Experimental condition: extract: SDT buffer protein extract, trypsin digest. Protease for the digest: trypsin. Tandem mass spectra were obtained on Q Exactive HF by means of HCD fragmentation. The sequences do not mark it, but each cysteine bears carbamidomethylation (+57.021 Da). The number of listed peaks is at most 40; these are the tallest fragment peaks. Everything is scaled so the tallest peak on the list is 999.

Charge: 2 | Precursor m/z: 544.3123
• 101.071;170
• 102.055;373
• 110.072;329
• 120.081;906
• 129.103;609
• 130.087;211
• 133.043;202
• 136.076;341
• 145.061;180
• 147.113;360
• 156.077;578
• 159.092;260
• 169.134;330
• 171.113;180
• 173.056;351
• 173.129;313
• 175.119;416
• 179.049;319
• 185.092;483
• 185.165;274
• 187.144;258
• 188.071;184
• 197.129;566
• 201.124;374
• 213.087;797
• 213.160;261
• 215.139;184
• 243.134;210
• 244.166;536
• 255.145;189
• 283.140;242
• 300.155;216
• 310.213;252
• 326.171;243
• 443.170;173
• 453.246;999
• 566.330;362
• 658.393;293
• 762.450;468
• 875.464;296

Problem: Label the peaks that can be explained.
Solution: 110.072 is imm H; 156.077 is y1; 185.092 is a2; 213.087 is b2; 255.145 is y2; 310.213 is int IPV; 326.171 is b3; 453.246 is y4; 566.330 is y5; 762.450 is y7

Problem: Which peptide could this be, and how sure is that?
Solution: DPIPVLPTVH
Conf.: 0.99
Other candidates: none

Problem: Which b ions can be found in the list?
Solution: b2 and b3.

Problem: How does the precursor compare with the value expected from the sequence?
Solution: Calculated m/z 544.3109 implies an error of +2.5 ppm.

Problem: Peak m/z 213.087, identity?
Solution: m/z 213.087 represents b2, namely the first 2 residues (DP), charge 1+.

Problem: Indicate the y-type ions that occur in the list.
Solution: y1, y2, y4, y5 and y7.